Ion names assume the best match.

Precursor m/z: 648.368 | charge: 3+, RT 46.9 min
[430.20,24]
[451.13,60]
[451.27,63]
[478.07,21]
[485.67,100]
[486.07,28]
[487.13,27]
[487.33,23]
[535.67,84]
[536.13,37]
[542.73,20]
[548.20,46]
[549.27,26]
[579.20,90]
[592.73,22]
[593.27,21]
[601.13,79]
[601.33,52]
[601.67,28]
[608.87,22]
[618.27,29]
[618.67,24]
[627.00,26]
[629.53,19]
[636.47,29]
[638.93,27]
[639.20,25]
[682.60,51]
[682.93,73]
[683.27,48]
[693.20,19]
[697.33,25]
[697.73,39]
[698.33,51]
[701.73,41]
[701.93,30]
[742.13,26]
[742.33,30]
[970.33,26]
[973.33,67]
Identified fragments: 451.27 is y1 +K[TMTpro], 579.20 is y2 +Q, 742.33 is y3 +Y, 970.33 is y5 +PM, 485.67 is y5^2, 542.73 is y6^2 +N, 430.20 is b4^2, 973.33 is b5 +N, 487.33 is b5^2, 535.67 is b6^2 +P, 601.13 is b7^2 +M, 682.93 is b8^2 +Y
Top candidate: [TMTpro]-LAQK[Glutaryl]NPMYQK[TMTpro]
ID confidence: 0.90
Modifications: a TMTpro tag on the N-terminus, glutarylation on K4 and a TMTpro tag on K10 | Molecular formula: C75[13C]14H145N17[15N]4O24S | Share of listed intensity explained: 43% | Bond coverage: 6 of 9 | Protein match: Splicing factor, proline- and glutamine-rich (SFPQ, P23246) | Residues: 463-472 | Observed mass: 1942.082 Da | Residues the ladder does not order: L1-K4

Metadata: The analysed material came from Homo sapiens. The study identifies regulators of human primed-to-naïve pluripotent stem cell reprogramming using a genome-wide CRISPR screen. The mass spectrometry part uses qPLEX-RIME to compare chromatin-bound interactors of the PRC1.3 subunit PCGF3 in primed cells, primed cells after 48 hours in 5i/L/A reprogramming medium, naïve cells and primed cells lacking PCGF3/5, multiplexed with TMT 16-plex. The proteins were cleaved with trypsin. Precursors were fragmented using CID; instrument: Orbitrap Fusion Lumos. Fragment m/z values are accurate only to about 0.5.